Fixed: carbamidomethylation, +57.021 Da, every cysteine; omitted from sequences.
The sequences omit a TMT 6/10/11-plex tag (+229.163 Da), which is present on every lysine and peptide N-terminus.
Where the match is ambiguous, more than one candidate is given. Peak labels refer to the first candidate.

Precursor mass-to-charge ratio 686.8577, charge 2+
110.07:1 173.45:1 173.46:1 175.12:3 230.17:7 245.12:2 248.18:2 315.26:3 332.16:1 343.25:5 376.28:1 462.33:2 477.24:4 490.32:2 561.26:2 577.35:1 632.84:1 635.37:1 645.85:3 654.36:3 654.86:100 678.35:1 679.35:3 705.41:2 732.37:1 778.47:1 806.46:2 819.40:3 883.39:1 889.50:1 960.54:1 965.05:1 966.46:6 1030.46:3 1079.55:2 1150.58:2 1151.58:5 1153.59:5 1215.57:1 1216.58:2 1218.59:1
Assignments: 175.12 -> y(1), 230.17 -> intact tag, 245.12 -> y(2)-NH3, 315.26 -> a(1), 332.16 -> y(3)-NH3, 343.25 -> b(1), 462.33 -> a(2), 490.32 -> b(2), 577.35 -> b(3), 654.86 -> prec-CH4SO(2+), 705.41 -> b(5), 732.37 -> y(8)-CH4SO, 778.47 -> a(6), 806.46 -> b(6), 819.40 -> y(9)-CH4SO, 883.39 -> y(9), 889.50 -> b(7)-CH4SO, 960.54 -> b(8)-CH4SO, 966.46 -> y(10)-CH4SO, 1030.46 -> y(10)
Call: LFSGATM[Oxidation]ASSR (fairly high, 90%)
Mods: oxidation on M7
Elemental formula: C55[13C]4H98N15[15N]O19S
Backbone bonds with an ion: 6 of 10
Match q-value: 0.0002
Protein: Mitochondrial dicarboxylate carrier (SLC25A10, Q9UBX3)
Species: Homo sapiens
Residues the ladder does not order: G4-A5, M7-S10

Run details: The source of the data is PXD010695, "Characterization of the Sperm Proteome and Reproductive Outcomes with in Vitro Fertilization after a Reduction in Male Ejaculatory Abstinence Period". Organism: Homo sapiens. Recorded for this sample: material: sperm from semen; clinical group: normal. The protease used was trypsin. Spectra were recorded on Orbitrap Fusion using HCD fragmentation.